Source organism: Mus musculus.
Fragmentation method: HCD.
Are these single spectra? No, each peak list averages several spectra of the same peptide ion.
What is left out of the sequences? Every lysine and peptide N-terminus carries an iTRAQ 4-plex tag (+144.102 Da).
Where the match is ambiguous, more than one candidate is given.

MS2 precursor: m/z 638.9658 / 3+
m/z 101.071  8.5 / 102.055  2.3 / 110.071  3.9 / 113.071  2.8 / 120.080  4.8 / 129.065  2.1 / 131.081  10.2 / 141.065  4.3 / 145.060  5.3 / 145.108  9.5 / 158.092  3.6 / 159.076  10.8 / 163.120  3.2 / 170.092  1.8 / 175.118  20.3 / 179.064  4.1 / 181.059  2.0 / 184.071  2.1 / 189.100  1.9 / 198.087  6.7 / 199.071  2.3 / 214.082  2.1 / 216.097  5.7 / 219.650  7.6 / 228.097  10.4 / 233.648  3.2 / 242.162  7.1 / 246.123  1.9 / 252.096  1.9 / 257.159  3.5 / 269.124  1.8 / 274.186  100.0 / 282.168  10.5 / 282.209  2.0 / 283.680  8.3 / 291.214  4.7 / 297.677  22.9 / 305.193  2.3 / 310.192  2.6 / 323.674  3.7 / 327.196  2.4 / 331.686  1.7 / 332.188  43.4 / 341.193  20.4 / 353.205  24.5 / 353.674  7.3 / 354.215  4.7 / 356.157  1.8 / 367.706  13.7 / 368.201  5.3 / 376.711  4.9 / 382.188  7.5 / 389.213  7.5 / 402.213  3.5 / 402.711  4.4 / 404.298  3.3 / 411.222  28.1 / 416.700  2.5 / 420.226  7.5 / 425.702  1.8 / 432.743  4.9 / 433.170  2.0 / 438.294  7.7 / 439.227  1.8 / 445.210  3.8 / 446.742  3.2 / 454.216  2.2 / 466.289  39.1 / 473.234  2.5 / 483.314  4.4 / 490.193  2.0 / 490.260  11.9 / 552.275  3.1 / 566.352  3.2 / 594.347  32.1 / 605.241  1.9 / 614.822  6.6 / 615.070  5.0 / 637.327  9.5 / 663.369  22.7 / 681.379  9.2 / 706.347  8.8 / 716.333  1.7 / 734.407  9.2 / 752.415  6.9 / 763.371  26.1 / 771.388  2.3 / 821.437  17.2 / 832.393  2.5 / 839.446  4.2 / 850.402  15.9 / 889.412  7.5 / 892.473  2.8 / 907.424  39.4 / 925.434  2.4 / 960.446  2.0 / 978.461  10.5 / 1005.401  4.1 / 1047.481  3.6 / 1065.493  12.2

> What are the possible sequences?
  HALQSASAGSGS(ph)FTDVR (0.98)

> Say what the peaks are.
101.071 is Q immonium, 110.071 is H immonium, 120.080 is F immonium, 129.065 is internal AG, 131.081 is internal SA-CO, 141.065 is internal SA-H2O, 145.060 is internal GS, 145.108 is cleaved tag, 158.092 is y1-NH3+, 159.076 is internal SA, 175.118 is y1+, 198.087 is internal QS-H2O, 216.097 is internal QS, 233.648 is b3++, 257.159 is y2-NH3+, 274.186 is y2+, 282.168 is b1+, 297.677 is b4++, 332.188 is b5-H2O++, 341.193 is b5++, 353.205 is b2+, 367.706 is b6-H2O++, 368.201 is b6-NH3++, 376.711 is b6++, 382.188 is y7-H3PO4++, 389.213 is y3+, 411.222 is b7-H2O++, 420.226 is b7++, 425.702 is y8-H3PO4++, 438.294 is a3+, 446.742 is b8-H2O++, 454.216 is y9-H3PO4++, 466.289 is b3+, 473.234 is y4-NH3+, 490.260 is y4+, 566.352 is a4+, 594.347 is b4+, 637.327 is y5+, 663.369 is b5-H2O+, 681.379 is b5+, 706.347 is y6-H3PO4+, 734.407 is b6-H2O+, 752.415 is b6+, 763.371 is y7-H3PO4+, 821.437 is b7-H2O+, 839.446 is b7+, 850.402 is y8-H3PO4+, 892.473 is b8-H2O+, 907.424 is y9-H3PO4+, 978.461 is y10-H3PO4+, 1005.401 is y9+, 1065.493 is y11-H3PO4+

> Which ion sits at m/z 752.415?
m/z 752.415 is labelled b6+, which refers to the first 6 residues (HALQSA), charge 1+.